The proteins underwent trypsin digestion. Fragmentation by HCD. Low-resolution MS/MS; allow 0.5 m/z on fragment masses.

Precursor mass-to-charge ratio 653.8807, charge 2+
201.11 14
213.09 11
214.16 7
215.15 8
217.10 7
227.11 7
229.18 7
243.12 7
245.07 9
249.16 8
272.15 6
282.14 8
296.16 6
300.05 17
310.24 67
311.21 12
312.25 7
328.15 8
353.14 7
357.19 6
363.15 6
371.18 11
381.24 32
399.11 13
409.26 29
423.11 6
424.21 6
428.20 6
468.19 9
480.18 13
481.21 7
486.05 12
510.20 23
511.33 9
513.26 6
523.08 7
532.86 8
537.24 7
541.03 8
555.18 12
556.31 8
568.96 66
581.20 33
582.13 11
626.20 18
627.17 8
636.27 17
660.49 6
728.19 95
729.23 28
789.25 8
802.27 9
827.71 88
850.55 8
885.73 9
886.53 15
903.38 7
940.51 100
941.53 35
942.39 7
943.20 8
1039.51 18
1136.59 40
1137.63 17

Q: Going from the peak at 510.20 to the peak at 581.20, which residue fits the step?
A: Gap 71.00: alanine (A), residue mass 71.04.

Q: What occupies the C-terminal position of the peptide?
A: Arginine (R)

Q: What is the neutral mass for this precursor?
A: 1305.747 Da = 2 × (m/z − 1.00728).

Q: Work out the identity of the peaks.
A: [(363.15, "y_3"), (510.20, "y_4"), (581.20, "y_5"), (728.19, "y_6"), (940.51, "y_8"), (1039.51, "y_9"), (1136.59, "y_10"), (568.96, "y_10(2+)"), (480.18, "b_5"), (245.07, "y_2-17"), (511.33, "y_4 M+1"), (582.13, "y_5 M+1"), (729.23, "y_6 M+1"), (941.53, "y_8 M+1"), (1137.63, "y_10 M+1")]

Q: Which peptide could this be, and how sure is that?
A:
#1 AVPVLVFAFTSR - secure, 99%

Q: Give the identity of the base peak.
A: For m/z 940.51, the assignment is y_8: the last 8 residues (LVFAFTSR), charge 1+.

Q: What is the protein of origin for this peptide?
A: L-cystine uptake protein TcyP (tcyP, P54596), residues 296 to 307.

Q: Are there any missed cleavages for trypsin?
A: No site was missed.